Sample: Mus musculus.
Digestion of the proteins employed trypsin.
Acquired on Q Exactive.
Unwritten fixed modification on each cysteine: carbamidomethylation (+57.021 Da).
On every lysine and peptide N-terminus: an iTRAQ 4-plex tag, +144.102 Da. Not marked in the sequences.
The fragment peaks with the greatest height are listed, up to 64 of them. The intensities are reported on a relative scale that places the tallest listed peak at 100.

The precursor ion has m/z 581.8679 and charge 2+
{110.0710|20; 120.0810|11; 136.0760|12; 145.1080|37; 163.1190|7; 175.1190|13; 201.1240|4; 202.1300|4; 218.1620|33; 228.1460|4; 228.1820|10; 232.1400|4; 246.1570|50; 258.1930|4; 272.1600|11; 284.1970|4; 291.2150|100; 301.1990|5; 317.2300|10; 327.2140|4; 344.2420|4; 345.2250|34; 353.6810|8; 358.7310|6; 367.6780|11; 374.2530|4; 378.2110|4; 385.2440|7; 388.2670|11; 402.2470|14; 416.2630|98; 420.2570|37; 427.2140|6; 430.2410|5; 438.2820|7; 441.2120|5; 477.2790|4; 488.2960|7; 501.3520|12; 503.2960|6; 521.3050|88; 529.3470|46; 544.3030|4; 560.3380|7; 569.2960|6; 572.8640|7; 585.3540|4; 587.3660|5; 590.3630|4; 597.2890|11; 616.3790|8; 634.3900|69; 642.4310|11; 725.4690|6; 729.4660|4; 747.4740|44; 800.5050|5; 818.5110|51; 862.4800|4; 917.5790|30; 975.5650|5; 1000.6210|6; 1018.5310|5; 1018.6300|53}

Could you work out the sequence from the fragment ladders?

At charge 2+, a precursor m/z of 581.8679 gives a neutral mass of 1161.721 Da.

y series read C-terminus first; origin at water plus a proton (19.018):
y1 291.2150: +272.1972 = K(+144.10)
y2 420.2570: +129.0420 = E
y3 521.3050: +101.0480 = T
y4 634.3900: +113.0850 = L/I
y5 747.4740: +113.0840 = L/I
y6 818.5110: +71.0370 = A
y7 917.5790: +99.0680 = V
From the end of the y ladder to the whole peptide (MH+): 245.15 = T with the terminal +144.10

b series (read from the N-terminus; start 1.007, a proton):
b1 246.1570: +245.1497 = T with the terminal +144.10
b2 345.2250: +99.0680 = V
b3 416.2630: +71.0380 = A
b4 529.3470: +113.0840 = L/I
b5 642.4310: +113.0840 = L/I
Mass difference, last b ion to MH+ minus H2O: 502.29 = a gap of unknown composition

Assigned peptide TVALLTEK, theoretical mass 1161.721 Da. These steps cannot tell L from I.

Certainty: very strong, 99%
Peak assignments:
mz,ion
291.2150,y(1) +K
420.2570,y(2) +E
521.3050,y(3) +T
634.3900,y(4) +L
747.4740,y(5) +L
818.5110,y(6) +A
917.5790,y(7) +V
246.1570,b(1) +T
345.2250,b(2) +V
416.2630,b(3) +A
529.3470,b(4) +L
642.4310,b(5) +L
402.2470,y(2)-H2O
503.2960,y(3)-H2O
616.3790,y(4)-H2O
729.4660,y(5)-H2O
800.5050,y(6)-H2O
327.2140,b(2)-H2O
725.4690,b(6)-H2O
218.1620,a(1)
317.2300,a(2)
388.2670,a(3)
501.3520,a(4)
572.8640,p-H2O 2+
284.1970,internal VAL
145.1080,tag ion